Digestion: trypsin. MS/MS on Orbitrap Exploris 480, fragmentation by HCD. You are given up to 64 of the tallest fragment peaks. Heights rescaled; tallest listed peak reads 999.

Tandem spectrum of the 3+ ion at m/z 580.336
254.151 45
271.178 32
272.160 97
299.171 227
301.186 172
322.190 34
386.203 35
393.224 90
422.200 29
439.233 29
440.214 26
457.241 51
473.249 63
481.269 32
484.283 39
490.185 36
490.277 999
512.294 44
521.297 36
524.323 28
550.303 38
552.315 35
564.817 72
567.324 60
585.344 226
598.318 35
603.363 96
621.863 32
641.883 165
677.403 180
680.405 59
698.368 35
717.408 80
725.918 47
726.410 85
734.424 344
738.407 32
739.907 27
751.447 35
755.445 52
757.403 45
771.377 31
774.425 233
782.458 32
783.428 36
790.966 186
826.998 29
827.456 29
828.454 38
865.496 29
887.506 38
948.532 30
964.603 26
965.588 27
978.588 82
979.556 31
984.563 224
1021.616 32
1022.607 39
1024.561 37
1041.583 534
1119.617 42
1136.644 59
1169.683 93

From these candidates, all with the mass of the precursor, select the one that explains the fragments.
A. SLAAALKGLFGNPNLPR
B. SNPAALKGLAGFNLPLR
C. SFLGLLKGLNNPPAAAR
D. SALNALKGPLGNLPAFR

(D)
Count the b and y ions that match: 2 for A, 2 for B, 0 for C and 23 for D.

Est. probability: 99%
Interpreted peaks: 490.28 (y4) | 1041.58 (y10) | 734.42 (y14++) | 774.43 (y7) | 299.17 (internal ALN) | 585.34 (y11++) | 984.56 (y9) | 790.97 (y15++) | 677.40 (y13++) | 641.88 (y12++) | 272.16 (b3) | 603.36 (y5) | 1169.68 (y11) | 393.22 (y3) | 717.41 (y6) | 473.25 (y4-NH3) | 1136.64 (b12) | 680.41 (b7-H2O) | 755.45 (b8) | 457.24 (b5) | 725.92 (y14-NH3++) | 254.15 (b3-H2O) | 757.40 (y7-NH3) | 1119.62 (b12-NH3) | 1022.61 (b11) | 887.51 (y8) | 1024.56 (y10-NH3) | 521.30 (y10++) | 386.20 (b4) | 552.32 (b6-H2O) | 322.19 (y2) | 782.46 (y15-NH3++) | 738.41 (b8-NH3) | 439.23 (b5-H2O) | 965.59 (b10) | 440.21 (b5-NH3)